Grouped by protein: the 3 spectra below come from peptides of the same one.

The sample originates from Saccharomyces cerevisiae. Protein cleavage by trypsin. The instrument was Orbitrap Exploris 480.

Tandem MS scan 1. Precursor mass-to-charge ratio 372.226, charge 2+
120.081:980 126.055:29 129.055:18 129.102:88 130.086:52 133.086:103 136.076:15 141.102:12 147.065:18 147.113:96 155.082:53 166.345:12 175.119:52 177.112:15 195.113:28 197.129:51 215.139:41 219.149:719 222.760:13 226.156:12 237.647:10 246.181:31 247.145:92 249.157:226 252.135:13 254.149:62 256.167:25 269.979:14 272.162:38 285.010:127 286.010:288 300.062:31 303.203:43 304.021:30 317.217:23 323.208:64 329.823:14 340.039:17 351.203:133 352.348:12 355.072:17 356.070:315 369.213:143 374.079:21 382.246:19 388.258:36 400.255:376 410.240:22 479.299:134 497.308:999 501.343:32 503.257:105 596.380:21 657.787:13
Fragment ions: y1 = 147.113, y2 = 246.181, y3 = 303.203, y4 = 400.255, y5 = 497.308, y5^2 = 249.157, y6 = 596.380, b2 = 247.145, y1-H2O = 129.102, y1-NH3 = 130.086, y4-H2O = 382.246, a2 = 219.149, internal-PG = 155.082, internal-PP = 195.113, internal-VP = 197.129, internal-PPG = 252.135, internal-PGV = 254.149, internal-VPPG = 351.203, immonium F = 120.081
Possible peptides:
- FVPPGVK, 99%

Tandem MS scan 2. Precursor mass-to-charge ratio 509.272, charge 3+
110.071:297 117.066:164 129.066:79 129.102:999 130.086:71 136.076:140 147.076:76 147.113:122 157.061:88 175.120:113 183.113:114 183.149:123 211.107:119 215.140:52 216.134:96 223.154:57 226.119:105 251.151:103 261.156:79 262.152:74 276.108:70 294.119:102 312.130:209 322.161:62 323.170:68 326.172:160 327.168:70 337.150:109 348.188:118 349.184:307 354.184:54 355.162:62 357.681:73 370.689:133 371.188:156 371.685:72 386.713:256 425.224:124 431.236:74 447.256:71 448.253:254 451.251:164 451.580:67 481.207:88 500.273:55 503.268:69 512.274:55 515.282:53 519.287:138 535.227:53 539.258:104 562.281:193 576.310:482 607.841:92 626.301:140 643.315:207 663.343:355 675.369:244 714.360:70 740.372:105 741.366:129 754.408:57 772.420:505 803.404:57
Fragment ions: y1 = 147.113, y2 = 261.156, y3 = 348.188, y4 = 447.256, y5 = 562.281, y6 = 675.369, y7 = 772.420, y7^2 = 386.713, y11^2 = 607.841, y12^3 = 451.251, b3 = 312.130, b5 = 539.258, y1-H2O = 129.102, y1-NH3 = 130.086, y7-H2O = 754.408, b2-H2O = 157.061, b3-H2O = 294.119, a2 = 147.076, parent-H2O^3 = 503.268, internal-PLD = 326.172, internal-PLDVS = 512.274, immonium H = 110.071
Possible peptides:
- SSHLNSKPLDVSNK, 99%

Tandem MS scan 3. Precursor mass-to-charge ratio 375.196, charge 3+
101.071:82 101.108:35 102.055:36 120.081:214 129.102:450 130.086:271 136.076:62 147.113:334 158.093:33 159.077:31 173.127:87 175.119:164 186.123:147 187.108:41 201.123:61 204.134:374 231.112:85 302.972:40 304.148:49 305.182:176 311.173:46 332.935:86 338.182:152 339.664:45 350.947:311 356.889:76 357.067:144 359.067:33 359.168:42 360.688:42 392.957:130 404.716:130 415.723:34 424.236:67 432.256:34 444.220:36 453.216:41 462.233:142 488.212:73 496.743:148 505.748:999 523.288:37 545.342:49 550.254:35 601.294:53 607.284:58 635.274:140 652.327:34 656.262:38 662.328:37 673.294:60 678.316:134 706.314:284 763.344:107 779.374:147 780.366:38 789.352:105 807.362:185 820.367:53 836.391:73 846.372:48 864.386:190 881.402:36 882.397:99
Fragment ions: y1 = 147.113, y2 = 204.134, y3 = 305.182, y5 = 523.288, y6 = 652.327, y7^2 = 404.716, y8^2 = 462.233, y9^2 = 505.748, b2 = 201.123, b5 = 601.294, y1-H2O = 129.102, y1-NH3 = 130.086, y2-H2O = 186.123, y2-NH3 = 187.108, y9-H2O^2 = 496.743, a2 = 173.127, internal-TG = 159.077, internal-SDR = 359.168, internal-SDRE = 488.212, immonium K = 101.108, immonium E = 102.055, immonium F = 120.081
Possible peptides:
- LSDREFATGK, 99%

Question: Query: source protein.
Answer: Protein CBP3, mitochondrial (CBP3, P21560).

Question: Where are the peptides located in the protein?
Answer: SSHLNSKPLDVSNK (51-64), LSDREFATGK (276-285), FVPPGVK (288-294).

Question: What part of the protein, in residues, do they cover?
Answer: 31 of its 335 residues (9%).